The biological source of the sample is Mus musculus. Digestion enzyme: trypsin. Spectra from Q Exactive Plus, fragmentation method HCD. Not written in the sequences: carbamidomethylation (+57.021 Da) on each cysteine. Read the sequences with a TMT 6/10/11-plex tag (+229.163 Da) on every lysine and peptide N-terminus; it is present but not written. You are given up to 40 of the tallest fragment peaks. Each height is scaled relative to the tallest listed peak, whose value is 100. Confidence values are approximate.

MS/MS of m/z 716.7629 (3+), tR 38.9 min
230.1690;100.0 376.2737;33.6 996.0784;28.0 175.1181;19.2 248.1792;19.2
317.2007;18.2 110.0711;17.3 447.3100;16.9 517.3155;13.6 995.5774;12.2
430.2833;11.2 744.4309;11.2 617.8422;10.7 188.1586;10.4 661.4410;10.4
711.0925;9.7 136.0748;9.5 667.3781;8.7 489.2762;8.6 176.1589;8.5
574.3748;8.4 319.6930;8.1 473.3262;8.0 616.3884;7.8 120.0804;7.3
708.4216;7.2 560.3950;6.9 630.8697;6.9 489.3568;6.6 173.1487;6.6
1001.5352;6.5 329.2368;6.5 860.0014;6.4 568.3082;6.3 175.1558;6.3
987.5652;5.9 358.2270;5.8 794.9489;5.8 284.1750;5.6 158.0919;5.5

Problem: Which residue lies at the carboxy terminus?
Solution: Residue: lysine (K).

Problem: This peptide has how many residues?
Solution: 13 residues.

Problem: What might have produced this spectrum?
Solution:
1. SISVQQEKETIAK (99%)

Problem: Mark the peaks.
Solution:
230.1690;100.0 [tag ion] 376.2737;33.6 [y1] 996.0784;28.0 [unknown] 175.1181;19.2 [unknown] 248.1792;19.2 [unknown]
317.2007;18.2 [b1] 110.0711;17.3 [unknown] 447.3100;16.9 [y2] 517.3155;13.6 [b3] 995.5774;12.2 [unknown]
430.2833;11.2 [b2] 744.4309;11.2 [unknown] 617.8422;10.7 [unknown] 188.1586;10.4 [unknown] 661.4410;10.4 [y4]
711.0925;9.7 [precursor-NH3+++] 136.0748;9.5 [unknown] 667.3781;8.7 [unknown] 489.2762;8.6 [unknown] 176.1589;8.5 [unknown]
574.3748;8.4 [y6++] 319.6930;8.1 [unknown] 473.3262;8.0 [unknown] 616.3884;7.8 [b4] 120.0804;7.3 [unknown]
708.4216;7.2 [unknown] 560.3950;6.9 [y3] 630.8697;6.9 [unknown] 489.3568;6.6 [unknown] 173.1487;6.6 [unknown]
1001.5352;6.5 [b7] 329.2368;6.5 [unknown] 860.0014;6.4 [y11++] 568.3082;6.3 [unknown] 175.1558;6.3 [unknown]
987.5652;5.9 [unknown] 358.2270;5.8 [unknown] 794.9489;5.8 [b10++] 284.1750;5.6 [unknown] 158.0919;5.5 [unknown]

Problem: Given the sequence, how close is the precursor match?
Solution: By calculation the m/z is 716.7663, which means an error of -4.7 ppm.

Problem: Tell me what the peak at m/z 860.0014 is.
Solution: Ion y11++ is the peak at m/z 860.0014: the last 11 residues (SVQQEKETIAK), charge 2+.